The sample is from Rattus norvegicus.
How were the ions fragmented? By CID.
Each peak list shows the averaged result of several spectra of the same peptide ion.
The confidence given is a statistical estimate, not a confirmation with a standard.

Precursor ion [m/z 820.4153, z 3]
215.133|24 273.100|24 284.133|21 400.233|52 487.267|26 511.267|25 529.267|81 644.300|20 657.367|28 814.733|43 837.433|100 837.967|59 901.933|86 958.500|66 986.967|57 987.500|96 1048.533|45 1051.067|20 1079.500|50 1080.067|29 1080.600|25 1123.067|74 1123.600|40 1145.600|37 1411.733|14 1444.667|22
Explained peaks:
- y3, 400.233
- y4, 529.267
- y5, 644.300
- y9, 1048.533
- y14^2+, 837.433
- y15^2+, 901.933
- y16^2+, 958.500
- y17^2+, 986.967
- y18^2+, 1051.067
- y19^2+, 1079.500
- y20^2+, 1123.067
- b2, 215.133
- b5, 487.267
- b7, 657.367
- b13, 1411.733
- y4-18, 511.267
- precursor-17^3+, 814.733
Top candidate: LTSGQGLEGPWERPPPLDEPQR
Estimated confidence: almost certain
PTMs: none
Elemental formula: C108H167N31O35
Monoisotopic mass: 2458.2241 Da
Explained intensity: 70%
Protein match: Protein phosphatase 1 regulatory subunit 1B (Ppp1r1b, Q6J4I0)
Species: Rattus norvegicus